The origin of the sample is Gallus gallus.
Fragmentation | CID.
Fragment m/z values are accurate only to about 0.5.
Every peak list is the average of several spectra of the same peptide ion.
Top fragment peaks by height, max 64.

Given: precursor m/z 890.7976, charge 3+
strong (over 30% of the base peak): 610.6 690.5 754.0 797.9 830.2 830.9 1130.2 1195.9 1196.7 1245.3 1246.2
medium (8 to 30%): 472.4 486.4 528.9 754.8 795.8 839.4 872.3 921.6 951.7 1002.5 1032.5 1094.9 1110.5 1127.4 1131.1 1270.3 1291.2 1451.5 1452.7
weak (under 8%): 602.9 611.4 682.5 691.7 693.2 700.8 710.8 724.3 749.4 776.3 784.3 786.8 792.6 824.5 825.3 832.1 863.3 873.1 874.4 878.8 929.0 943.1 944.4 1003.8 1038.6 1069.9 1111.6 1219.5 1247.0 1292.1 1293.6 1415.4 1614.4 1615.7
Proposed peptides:
1. VHHVNENILYC(+57.02)PLSILTALAMVY, very high
PTMs: carbamidomethylation on C11
Cleavages seen: 11 of 22
From protein: Ovalbumin-related protein Y (SERPINB14B, P01014)
Peak annotations:
- 472.4: b8^2+
- 528.9: b9^2+
- 610.6: b10^2+
- 690.5: b11^2+
- 754.0: b20^3+
- 795.8: b13^2+
- 797.9: b21^3+
- 830.2: b7 or b14-H2O^2+
- 839.4: b14^2+
- 943.1: b16-H2O^2+
- 1002.5: b17^2+
- 1094.9: b19^2+
- 1130.2: b20^2+
- 1195.9: b21^2+
- 1219.5: b10
- 1245.3: b22^2+